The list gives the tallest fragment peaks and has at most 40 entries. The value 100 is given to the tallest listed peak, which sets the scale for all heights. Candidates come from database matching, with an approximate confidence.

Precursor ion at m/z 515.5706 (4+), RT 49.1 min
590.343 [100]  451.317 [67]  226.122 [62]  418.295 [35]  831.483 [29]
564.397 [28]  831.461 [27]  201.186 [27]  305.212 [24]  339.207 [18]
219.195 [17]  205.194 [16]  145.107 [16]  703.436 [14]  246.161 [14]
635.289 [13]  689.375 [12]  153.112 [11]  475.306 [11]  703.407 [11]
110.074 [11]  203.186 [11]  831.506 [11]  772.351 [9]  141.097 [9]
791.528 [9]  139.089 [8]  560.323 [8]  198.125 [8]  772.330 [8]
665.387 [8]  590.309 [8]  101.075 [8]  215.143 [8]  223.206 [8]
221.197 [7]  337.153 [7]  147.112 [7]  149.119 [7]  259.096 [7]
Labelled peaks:
- 451.32: y(1)
- 564.40: y(2)
- 791.53: y(4)
- 418.30: b(1)
- 590.34: b(3)
- 831.48: b(5)
- 305.21: cleaved tag
Potential peptides:
1) (+304.21)-IGDLQPQIVNLLK(+304.21) | 0.99
Chemical formula: C80[13C]14H163N23[15N]2O25
Precursor mass error: -6.3 ppm
Intensity explained: 41%
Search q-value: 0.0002
Protein: Collagen type VI alpha 3 chain (COL6A3, A0ABI7X184)
Protein positions: 796-808
Organism: Felis catus

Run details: The sample under study is from Felis catus. Recorded for this sample: time: 7 days post-infection. The enzyme used for digestion was trypsin. What were the spectra measured on? TripleTOF 5600.